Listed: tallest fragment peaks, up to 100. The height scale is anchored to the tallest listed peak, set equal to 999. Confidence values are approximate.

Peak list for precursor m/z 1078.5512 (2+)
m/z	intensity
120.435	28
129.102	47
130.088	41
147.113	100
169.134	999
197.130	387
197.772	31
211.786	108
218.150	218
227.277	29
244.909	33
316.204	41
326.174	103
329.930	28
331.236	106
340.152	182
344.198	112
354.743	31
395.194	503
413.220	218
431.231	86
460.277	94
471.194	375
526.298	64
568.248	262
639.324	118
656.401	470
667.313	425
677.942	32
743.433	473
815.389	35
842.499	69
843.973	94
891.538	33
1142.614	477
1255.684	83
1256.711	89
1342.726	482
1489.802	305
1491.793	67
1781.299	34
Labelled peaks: y1 +K (147.113), y2 +A (218.150), y3 +I (331.236), y4 +E (460.277), y6 +PV (656.401), y7 +S (743.433), y8 +V (842.499), y11 +GDQ (1142.614), y12 +L (1255.684), y13 +S (1342.726), y14 +F (1489.802), b3 +[-17.0265]-QLD (340.152), b4 +M (471.194), b5 +P (568.248), b6 +V (667.313), y1-H2O (129.102), y1-NH3 (130.088), a2 (197.130), a6 (639.324), int. PVE (326.174), int. PVF (344.198), int. PVFS (431.231)
Call: [-17.0265]-QLDMPVFSLGDQVSPVEIAK
How sure: 99%
Runners-up: nothing close
Calculated monoisotopic mass: 2155.0871 Da
Precursor mass error: +0.3 ppm
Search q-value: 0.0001
From protein: Signal recognition particle protein (ffh, P37105)
Taxon: Bacillus subtilis
Observed mass: 2155.088 Da
Residues whose order the peaks leave open: Q1-D3, G10-Q12, P15-V16

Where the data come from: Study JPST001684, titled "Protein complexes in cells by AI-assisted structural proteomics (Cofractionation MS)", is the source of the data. Organism of origin: Bacillus subtilis subsp. subtilis str. 168. Sample conditions: strain: 168. Peptides were produced with trypsin as the protease. Acquired on Q Exactive.